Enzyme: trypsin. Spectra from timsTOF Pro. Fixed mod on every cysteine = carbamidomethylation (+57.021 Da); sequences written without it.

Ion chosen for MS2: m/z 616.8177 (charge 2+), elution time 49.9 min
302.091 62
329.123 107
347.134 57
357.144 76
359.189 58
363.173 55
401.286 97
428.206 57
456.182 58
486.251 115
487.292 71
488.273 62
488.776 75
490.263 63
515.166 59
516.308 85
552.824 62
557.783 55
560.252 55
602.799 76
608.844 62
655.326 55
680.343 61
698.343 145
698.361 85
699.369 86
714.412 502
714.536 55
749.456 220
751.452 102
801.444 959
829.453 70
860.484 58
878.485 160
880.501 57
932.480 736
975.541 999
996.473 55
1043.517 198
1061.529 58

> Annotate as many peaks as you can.
401.286 is y3, 516.308 is y4, 714.412 is y6, 801.444 is y7, 932.480 is y8, 1043.517 is y9-NH3

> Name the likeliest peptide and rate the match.
* ATQMSPTDILR, probability 0.99

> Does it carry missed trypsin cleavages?
The peptide contains none.

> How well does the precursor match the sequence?
m/z calculated: 616.8188. Resulting error: -1.8 ppm.

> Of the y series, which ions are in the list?
y3, y4, y6, y7 and y8.

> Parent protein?
Metalloendopeptidase (A0A7U3NFE7, Sander lucioperca), residues 256 to 266.